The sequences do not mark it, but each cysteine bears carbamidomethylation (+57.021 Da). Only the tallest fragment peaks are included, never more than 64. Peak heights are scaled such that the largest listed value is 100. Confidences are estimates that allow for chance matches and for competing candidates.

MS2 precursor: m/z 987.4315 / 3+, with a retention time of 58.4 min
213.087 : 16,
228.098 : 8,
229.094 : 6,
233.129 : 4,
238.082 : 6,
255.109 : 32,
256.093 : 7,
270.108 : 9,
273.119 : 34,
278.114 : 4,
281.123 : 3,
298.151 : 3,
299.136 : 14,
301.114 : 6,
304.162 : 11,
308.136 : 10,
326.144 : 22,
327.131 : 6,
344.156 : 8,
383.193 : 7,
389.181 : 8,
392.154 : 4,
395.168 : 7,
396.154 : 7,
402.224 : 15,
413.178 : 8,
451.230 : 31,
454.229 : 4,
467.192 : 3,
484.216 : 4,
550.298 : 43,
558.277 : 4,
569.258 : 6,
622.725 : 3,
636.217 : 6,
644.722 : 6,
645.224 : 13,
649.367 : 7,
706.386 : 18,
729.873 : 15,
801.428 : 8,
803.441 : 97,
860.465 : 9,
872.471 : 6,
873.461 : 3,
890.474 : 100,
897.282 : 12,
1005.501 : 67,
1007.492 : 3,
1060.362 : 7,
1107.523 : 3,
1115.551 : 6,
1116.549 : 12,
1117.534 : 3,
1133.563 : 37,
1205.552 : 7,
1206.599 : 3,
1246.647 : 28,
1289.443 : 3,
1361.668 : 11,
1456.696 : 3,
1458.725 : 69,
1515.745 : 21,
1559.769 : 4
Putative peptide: ANSASANDLYNNLTPDLQDSPGVVFER with an iron(III) ion in place of three protons (+52.911 Da); the site is not settled
Confidence: probable
Could also be: none in contention
Protein: Soluble lytic murein transglycosylase SdpA (sdpA, A0A0H3C7P1)
Peak labels:
213.087 : 16 internal PD,
228.098 : 8 ?,
229.094 : 6 internal NN,
233.129 : 4 ?,
238.082 : 6 ?,
255.109 : 32 b_3-H2O+,
256.093 : 7 b_3-NH3+,
270.108 : 9 ?,
273.119 : 34 b_3+,
278.114 : 4 internal YN,
281.123 : 3 ?,
298.151 : 3 ?,
299.136 : 14 ?,
301.114 : 6 ?,
304.162 : 11 y_2+,
308.136 : 10 ?,
326.144 : 22 b_4-H2O+,
327.131 : 6 b_4-NH3+,
344.156 : 8 b_4+,
383.193 : 7 ?,
389.181 : 8 ?,
392.154 : 4 internal YNN,
395.168 : 7 ?,
396.154 : 7 ?,
402.224 : 15 y_7++,
413.178 : 8 b_5-H2O+,
451.230 : 31 y_3+,
454.229 : 4 internal PDLQ,
467.192 : 3 ?,
484.216 : 4 b_6-H2O+,
550.298 : 43 y_4+,
558.277 : 4 y_10-H2O++,
569.258 : 6 internal PDLQD,
622.725 : 3 ?,
636.217 : 6 ?,
644.722 : 6 ?,
645.224 : 13 ?,
649.367 : 7 y_5+,
706.386 : 18 y_6+,
729.873 : 15 ?,
801.428 : 8 ?,
803.441 : 97 y_7+,
860.465 : 9 ?,
872.471 : 6 y_8-H2O+,
873.461 : 3 ?,
890.474 : 100 y_8+,
897.282 : 12 ?,
1005.501 : 67 y_9+,
1007.492 : 3 ?,
1060.362 : 7 b_10+,
1107.523 : 3 ?,
1115.551 : 6 y_10-H2O+,
1116.549 : 12 ?,
1117.534 : 3 ?,
1133.563 : 37 y_10+,
1205.552 : 7 ?,
1206.599 : 3 ?,
1246.647 : 28 y_11+,
1289.443 : 3 ?,
1361.668 : 11 y_12+,
1456.696 : 3 ?,
1458.725 : 69 y_13+,
1515.745 : 21 ?,
1559.769 : 4 y_14+

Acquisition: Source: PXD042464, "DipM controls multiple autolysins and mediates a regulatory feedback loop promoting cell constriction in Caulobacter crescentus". In terms of species, the sample is from Caulobacter vibrioides. Conditions of this sample: strain: NA1000 derivative; material: cells; extract: anti-FLAG co-immunoprecipitation after formaldehyde crosslinking. Proteins were subjected to digestion with trypsin. Instrument used: Q Exactive Plus. Fragmentation used: HCD.